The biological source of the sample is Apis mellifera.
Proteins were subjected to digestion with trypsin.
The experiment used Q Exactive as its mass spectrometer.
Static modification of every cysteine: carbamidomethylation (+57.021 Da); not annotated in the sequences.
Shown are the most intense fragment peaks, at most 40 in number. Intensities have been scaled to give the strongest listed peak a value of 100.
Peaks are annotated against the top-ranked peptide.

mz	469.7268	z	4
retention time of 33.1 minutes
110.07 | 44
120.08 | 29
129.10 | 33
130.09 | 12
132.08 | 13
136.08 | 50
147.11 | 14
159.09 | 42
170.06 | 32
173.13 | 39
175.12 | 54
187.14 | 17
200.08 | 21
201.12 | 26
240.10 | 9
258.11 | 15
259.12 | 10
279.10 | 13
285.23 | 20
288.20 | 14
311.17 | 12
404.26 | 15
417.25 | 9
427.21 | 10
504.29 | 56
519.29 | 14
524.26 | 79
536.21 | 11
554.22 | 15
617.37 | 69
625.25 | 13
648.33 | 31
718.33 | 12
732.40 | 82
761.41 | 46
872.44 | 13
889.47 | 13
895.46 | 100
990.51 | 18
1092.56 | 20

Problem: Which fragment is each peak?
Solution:
* 175.12 = y1 +R
* 417.25 = y3 +NK
* 504.29 = y4 +S
* 617.37 = y5 +I
* 732.40 = y6 +D
* 895.46 = y7 +Y
* 554.22 = b5
* 625.25 = b6 +A
* 536.21 = b5-H2O
* 240.10 = internal-AEG-H2O
* 258.11 = internal-AEG
* 279.10 = internal-YD
* 110.07 = Imm-H
* 136.08 = Imm-Y

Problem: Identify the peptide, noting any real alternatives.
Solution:
1) GEHTEAEGGIYDISNKR (confidence 99%)
Probable co-eluting peptide: ISLTTQLEDTKR/3 at m/z 468.93, with b2 201.12, y3 404.26, y4 519.29, y5 648.33, y6 761.41, y7 889.47